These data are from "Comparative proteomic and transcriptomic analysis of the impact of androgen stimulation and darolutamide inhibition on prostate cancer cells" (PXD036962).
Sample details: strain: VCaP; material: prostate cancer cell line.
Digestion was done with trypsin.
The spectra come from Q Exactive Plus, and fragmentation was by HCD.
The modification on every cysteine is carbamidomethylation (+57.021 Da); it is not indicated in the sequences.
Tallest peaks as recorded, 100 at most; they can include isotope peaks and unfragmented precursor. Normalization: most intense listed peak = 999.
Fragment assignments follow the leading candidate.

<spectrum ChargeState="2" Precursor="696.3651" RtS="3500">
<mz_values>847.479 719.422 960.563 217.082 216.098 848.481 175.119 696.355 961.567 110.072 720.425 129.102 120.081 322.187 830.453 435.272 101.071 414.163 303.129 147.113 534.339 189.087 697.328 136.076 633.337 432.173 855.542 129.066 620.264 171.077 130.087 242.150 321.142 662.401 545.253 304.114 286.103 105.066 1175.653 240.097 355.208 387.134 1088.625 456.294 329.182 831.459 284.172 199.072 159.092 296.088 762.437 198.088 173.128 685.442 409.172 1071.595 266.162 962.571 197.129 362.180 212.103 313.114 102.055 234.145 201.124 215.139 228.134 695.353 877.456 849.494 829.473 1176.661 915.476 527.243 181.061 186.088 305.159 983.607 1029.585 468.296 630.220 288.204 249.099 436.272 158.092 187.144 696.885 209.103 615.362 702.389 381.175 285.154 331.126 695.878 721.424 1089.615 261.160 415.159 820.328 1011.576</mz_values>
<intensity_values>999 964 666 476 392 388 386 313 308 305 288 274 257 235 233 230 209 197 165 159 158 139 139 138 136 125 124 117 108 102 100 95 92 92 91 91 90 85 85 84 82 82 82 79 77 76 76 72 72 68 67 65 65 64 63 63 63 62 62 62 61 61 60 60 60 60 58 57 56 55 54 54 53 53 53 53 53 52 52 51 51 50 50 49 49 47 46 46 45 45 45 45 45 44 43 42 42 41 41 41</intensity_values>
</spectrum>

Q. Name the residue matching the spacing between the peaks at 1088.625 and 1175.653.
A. That is a gap of 87.028, so it matches serine (S) (residue mass 87.032).

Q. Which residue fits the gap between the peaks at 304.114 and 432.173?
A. Observed difference: 128.059. Matching residue: glutamine (Q). Residue mass: 128.059.

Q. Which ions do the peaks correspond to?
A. 175.119 is y1 +R, 322.187 is y2 +F, 435.272 is y3 +L, 534.339 is y4 +V, 662.401 is y5 +Q, 719.422 is y6 +G, 847.479 is y7 +Q, 960.563 is y8 +L, 1088.625 is y9 +Q, 1175.653 is y10 +S, 217.082 is b2 +TD, 304.114 is b3 +S, 432.173 is b4 +Q, 545.253 is b5 +L, 158.092 is y1-NH3, 305.159 is y2-NH3, 702.389 is y6-NH3, 830.453 is y7-NH3, 1071.595 is y9-NH3, 199.072 is b2-H2O, 286.103 is b3-H2O, 414.163 is b4-H2O, 527.243 is b5-H2O, 189.087 is a2, 186.088 is internal QG, 198.088 is internal SQ-H2O, 216.098 is internal SQ, 228.134 is internal QV, 242.150 is internal QL, 261.160 is internal LF, 285.154 is internal GQV, 313.114 is internal DSQ-H2O, 329.182 is internal SQL, 331.126 is internal DSQ, 101.071 is imm(Q), 120.081 is imm(F), 436.272 is y3 13C, 720.425 is y6 13C, 721.424 is y6 13C2, 831.459 is y7-NH3 13C, 848.481 is y7 13C, 961.567 is y8 13C, 962.571 is y8 13C2, 1176.661 is y10 13C

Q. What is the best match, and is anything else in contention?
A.
* TDSQLQGQVLFR - strong